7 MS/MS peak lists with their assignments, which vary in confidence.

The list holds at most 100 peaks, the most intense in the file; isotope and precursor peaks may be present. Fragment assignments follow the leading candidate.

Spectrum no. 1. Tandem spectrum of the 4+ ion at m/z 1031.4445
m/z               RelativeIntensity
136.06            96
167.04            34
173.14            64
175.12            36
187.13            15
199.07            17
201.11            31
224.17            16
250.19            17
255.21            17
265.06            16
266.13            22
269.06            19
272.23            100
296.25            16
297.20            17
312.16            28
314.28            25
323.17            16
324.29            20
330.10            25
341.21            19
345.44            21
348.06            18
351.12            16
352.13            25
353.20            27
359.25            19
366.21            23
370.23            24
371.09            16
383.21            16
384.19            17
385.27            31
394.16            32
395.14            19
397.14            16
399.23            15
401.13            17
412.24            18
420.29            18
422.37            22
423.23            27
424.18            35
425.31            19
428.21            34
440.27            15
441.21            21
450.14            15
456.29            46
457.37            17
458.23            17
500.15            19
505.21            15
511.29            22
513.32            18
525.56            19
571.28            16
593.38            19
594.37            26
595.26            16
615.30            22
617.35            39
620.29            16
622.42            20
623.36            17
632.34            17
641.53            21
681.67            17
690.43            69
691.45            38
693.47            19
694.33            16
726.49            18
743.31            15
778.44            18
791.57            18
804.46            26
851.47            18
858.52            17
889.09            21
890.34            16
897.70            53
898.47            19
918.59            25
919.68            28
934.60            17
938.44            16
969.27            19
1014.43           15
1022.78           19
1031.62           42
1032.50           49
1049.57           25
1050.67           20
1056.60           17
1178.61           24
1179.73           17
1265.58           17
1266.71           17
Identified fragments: nothing assigned
Proposed sequence: none found

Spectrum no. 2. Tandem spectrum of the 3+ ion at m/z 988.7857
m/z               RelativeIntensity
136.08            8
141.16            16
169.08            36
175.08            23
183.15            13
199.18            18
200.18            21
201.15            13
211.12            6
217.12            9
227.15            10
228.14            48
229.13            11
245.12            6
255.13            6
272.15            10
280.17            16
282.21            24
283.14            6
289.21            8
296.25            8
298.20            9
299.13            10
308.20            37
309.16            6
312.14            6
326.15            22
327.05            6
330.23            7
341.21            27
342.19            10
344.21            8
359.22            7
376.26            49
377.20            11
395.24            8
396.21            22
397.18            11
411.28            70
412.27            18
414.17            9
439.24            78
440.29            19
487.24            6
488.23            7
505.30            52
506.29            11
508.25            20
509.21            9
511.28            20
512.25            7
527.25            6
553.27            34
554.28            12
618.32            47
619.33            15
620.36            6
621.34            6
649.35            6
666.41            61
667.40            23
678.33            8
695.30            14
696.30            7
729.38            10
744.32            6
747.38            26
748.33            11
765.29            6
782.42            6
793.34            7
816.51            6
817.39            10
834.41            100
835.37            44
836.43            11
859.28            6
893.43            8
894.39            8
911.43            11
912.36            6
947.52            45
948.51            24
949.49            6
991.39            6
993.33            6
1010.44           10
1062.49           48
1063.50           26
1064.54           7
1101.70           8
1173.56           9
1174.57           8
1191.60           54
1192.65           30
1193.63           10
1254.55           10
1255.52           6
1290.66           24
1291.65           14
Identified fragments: 175.08 (y1 +R); 289.21 (y2 +N); 376.26 (y3 +S); 505.30 (y4 +E); 618.32 (y5 +I); 747.38 (y6 +E); 834.41 (y7 +S); 1062.49 (y9 +DI); 1191.60 (y10 +E); 1290.66 (y11 +V); 1101.70 (y19 2+); 326.15 (b3 +[-17.0265]-QTL); 439.24 (b4 +I); 553.27 (b5 +N); 666.41 (b6 +I); 272.15 (y2-NH3); 359.22 (y3-NH3); 487.24 (y4-H2O); 488.23 (y4-NH3); 729.38 (y6-H2O); 1173.56 (y10-H2O); 1254.55 (y22-H2O 2+); 308.20 (b3-H2O); 649.35 (b6-NH3); 298.20 (a3); 411.28 (a4); 817.39 (y7-NH3 or b8-NH3); 947.52 (y8 or b9); 377.20 (y3 M+1); 440.29 (b4 M+1); 506.29 (y4 M+1); 554.28 (b5 M+1); 619.33 (y5 M+1); 667.40 (b6 M+1); 748.33 (y6 M+1); 835.37 (y7 M+1); 1063.50 (y9 M+1); 1192.65 (y10 M+1); 1291.65 (y11 M+1)
Proposed sequence: [-17.0265]-QTLINIPALNDSDS[+79.9663]EVEDISEIESNR, possible; else [-17.0265]-QTLINIPALNDS[+79.9663]DSEVEDISEIESNR, possible
The fragments leave the site open.
Protein match: Tight junction protein 2 (Tjp2, Q9Z0U1)

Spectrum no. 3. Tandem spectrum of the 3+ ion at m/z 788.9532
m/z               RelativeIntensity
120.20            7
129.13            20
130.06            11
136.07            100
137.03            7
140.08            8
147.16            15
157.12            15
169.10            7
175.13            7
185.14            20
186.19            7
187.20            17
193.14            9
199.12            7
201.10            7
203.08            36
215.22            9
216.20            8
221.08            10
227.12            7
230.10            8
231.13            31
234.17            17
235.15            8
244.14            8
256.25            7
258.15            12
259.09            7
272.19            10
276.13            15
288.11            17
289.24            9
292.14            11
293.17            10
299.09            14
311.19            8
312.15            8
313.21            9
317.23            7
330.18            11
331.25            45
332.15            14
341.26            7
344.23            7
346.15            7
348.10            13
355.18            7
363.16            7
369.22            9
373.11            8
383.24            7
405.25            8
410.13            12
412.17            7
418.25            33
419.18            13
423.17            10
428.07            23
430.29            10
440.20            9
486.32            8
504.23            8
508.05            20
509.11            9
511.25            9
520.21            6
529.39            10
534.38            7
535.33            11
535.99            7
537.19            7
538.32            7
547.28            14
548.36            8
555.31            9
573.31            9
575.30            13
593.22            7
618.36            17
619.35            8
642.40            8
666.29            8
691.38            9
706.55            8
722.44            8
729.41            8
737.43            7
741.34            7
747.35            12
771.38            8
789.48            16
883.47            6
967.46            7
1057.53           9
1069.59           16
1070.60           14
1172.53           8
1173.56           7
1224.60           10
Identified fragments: 147.16 (y1 +K); 234.17 (y2 +S); 331.25 (y3 +P); 418.25 (y4 +S); 547.28 (y5 +E); 618.36 (y6 +A); 747.35 (y7 +E); 231.13 (b2 +TE); 288.11 (b3 +G); 593.22 (b6 +YAA); 129.13 (y1-H2O); 313.21 (y3-H2O); 729.41 (y7-H2O); 504.23 (b5-H2O); 575.30 (b6-H2O); 722.44 (b7-H2O); 1057.53 (b19-H2O 2+); 203.08 (a2); 423.17 (a4); 120.20 (F immonium); 136.07 (Y immonium); 419.18 (y4 M+1); 619.35 (y6 M+1)
Proposed sequence: TEGYAAFQEDS[+79.9663]S[+79.9663]GDEAESPSK, probable
Modifications: phosphorylation on S11 and phosphorylation on S12
Calculated mass: 2363.8356 Da
Protein match: RalA-binding protein 1 (Ralbp1, Q62172)

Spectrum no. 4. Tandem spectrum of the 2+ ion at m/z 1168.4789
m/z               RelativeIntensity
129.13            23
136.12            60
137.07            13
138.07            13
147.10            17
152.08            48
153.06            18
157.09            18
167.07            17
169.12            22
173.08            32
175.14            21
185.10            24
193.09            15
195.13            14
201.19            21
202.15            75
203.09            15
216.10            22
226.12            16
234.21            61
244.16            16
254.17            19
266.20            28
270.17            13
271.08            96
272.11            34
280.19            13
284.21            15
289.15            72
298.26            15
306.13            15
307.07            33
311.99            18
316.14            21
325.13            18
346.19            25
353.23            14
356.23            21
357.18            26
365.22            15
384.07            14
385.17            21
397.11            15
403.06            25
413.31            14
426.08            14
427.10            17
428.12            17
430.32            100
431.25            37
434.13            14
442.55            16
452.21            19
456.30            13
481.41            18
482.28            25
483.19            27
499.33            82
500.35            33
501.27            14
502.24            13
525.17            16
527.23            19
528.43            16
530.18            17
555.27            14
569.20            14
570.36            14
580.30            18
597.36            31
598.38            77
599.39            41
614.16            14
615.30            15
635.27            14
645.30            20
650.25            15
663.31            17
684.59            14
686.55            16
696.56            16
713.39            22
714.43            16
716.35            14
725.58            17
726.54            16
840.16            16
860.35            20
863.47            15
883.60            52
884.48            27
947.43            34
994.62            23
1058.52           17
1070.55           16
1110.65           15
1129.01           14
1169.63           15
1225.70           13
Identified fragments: 147.10 (y1 +K); 234.21 (y2 +S); 430.32 (y4 +PV); 597.36 (y5 +S[+79.9663]); 202.15 (b2 +SN); 289.15 (b3 +S); 129.13 (y1-H2O); 413.31 (y4-NH3); 499.33 (y5-H3PO4); 580.30 (y5-NH3); 598.38 (y6-H3PO4); 713.39 (y7-H3PO4); 947.43 (y9-H3PO4); 185.10 (b2-NH3); 271.08 (b3-H2O); 385.17 (b4-NH3); 615.30 (b6-NH3); 431.25 (y4 M+1); 500.35 (y5-H3PO4 M+1)
Proposed sequence: SNSLDDSTEDVQSM[+15.9949]DVS[+79.9663]PVSK, confident
Modifications: oxidation on M14 and phosphorylation on S17
Calculated mass: 2334.9410 Da
Protein match: MAP7 domain-containing protein 2 (Map7d2, A2AG50)

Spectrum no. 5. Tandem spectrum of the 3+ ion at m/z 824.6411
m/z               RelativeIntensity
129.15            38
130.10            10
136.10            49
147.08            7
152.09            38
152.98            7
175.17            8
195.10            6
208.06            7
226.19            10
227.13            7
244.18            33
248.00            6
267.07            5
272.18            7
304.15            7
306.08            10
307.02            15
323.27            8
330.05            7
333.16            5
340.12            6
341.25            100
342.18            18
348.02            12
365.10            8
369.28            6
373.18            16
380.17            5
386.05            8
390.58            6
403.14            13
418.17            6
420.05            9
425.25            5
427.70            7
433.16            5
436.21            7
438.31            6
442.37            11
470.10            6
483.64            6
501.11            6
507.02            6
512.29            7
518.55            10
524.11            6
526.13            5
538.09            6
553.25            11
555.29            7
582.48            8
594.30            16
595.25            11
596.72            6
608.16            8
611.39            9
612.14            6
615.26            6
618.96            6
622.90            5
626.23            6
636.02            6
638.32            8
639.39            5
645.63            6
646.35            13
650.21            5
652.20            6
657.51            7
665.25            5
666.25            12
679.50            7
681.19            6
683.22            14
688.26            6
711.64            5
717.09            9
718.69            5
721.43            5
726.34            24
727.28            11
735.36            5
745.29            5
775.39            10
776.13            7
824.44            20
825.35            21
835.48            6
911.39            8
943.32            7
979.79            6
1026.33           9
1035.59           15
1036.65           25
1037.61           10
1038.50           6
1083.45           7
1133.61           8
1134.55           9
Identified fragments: 147.08 (y1 +K); 244.18 (y2 +P); 341.25 (y3 +P); 553.25 (y5 +PD); 512.29 (b5); 626.23 (b6 +N); 683.22 (b7 +G); 1026.33 (b10 +PMD); 1083.45 (b11 +G); 129.15 (y1-H2O); 226.19 (y2-H2O); 646.35 (y12-H3PO4 2+); 608.16 (b6-H2O); 665.25 (b7-H2O); 666.25 (b7-NH3)
Proposed sequence: TGSEHNGPMDGQSGSET[+79.9663]S[+79.9663]PDPPK, unlikely; else TGSEHNGPMDGQS[+79.9663]GSETS[+79.9663]PDPPK, unlikely; else TGSEHNGPMDGQSGS[+79.9663]ETS[+79.9663]PDPPK, unlikely; else TGSEHNGPMDGQS[+79.9663]GSET[+79.9663]SPDPPK, unlikely
The fragments leave the site open.
Protein match: Heat shock 70 kDa protein 4L (Hspa4l, P48722)

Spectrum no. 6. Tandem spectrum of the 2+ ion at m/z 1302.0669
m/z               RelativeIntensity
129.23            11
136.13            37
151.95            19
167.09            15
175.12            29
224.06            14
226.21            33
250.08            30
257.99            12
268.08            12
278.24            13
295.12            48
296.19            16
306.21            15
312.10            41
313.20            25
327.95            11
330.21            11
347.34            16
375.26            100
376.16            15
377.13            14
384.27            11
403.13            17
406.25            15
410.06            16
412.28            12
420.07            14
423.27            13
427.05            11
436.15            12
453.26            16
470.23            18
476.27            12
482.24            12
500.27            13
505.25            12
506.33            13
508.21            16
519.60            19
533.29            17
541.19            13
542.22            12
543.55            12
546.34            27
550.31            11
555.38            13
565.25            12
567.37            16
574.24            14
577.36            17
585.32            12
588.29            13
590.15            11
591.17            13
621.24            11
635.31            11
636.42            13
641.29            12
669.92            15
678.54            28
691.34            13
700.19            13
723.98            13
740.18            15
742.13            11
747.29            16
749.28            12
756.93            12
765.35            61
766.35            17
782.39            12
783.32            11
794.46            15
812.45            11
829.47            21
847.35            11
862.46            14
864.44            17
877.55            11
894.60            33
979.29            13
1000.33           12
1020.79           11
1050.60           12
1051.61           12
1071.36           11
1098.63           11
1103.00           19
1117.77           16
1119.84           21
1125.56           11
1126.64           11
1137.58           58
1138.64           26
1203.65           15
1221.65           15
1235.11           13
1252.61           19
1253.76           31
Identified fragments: nothing assigned
Proposed sequence: unidentified

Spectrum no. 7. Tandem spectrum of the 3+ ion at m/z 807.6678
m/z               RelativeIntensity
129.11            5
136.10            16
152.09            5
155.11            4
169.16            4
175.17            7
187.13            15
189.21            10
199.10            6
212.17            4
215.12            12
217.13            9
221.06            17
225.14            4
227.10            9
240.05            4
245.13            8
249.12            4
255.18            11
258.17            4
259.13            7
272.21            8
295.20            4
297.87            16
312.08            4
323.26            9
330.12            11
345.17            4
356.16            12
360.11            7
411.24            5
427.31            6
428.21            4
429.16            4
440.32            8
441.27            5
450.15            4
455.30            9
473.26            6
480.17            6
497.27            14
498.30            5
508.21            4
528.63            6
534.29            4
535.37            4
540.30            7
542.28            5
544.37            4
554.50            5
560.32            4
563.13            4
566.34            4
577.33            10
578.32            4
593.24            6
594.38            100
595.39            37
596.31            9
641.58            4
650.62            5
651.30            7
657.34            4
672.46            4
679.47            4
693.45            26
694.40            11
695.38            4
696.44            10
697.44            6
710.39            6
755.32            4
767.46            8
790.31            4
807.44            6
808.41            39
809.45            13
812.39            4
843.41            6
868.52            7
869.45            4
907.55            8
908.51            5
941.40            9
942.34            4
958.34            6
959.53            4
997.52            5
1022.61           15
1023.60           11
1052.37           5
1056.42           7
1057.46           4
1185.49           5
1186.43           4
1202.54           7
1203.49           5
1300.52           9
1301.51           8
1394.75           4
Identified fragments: 175.17 (y1 +R); 272.21 (y2 +P); 440.32 (y4 +PA); 497.27 (y5 +G); 594.38 (y6 +P); 297.87 (y6 2+); 693.45 (y7 +V); 907.55 (y9 +VD); 1022.61 (y10 +D); 249.12 (b2 +TF); 473.26 (b4 +SH); 755.32 (b6 +S[+79.9663]D); 812.39 (b7 +G); 941.40 (b8 +E); 1056.42 (b9 +D); 1185.49 (b10 +E); 593.24 (b10 2+); 1300.52 (b11 +D); 255.18 (y2-NH3); 577.33 (y6-NH3); 455.30 (b4-H2O); 542.28 (b5-H3PO4); 657.34 (b6-H3PO4); 843.41 (b8-H3PO4); 958.34 (b9-H3PO4); 544.37 (b10-H3PO4 2+); 1202.54 (b11-H3PO4); 651.30 (b12-H3PO4 2+); 221.06 (a2 or y4 2+); 498.30 (y5 M+1); 578.32 (y6-NH3 M+1); 595.39 (y6 M+1); 694.40 (y7 M+1); 908.51 (y9 M+1); 959.53 (b9-H3PO4 M+1); 1023.60 (y10 M+1); 1057.46 (b9 M+1); 1186.43 (b10 M+1); 1203.49 (b11-H3PO4 M+1)
Proposed sequence: TFSHS[+79.9663]DGEDEDVDVDVPGPAPR, possible; else TFS[+79.9663]HSDGEDEDVDVDVPGPAPR, unlikely; else T[+79.9663]FSHSDGEDEDVDVDVPGPAPR, unlikely
The fragments leave the site open.
Protein match: High affinity cAMP-specific and IBMX-insensitive 3',5'-cyclic phosphodiesterase 8A (Pde8a, O88502)

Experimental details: The sample was taken from Mus musculus. Note that the instrument was Orbitrap Fusion Lumos. Fragment tolerance: 0.5 m/z.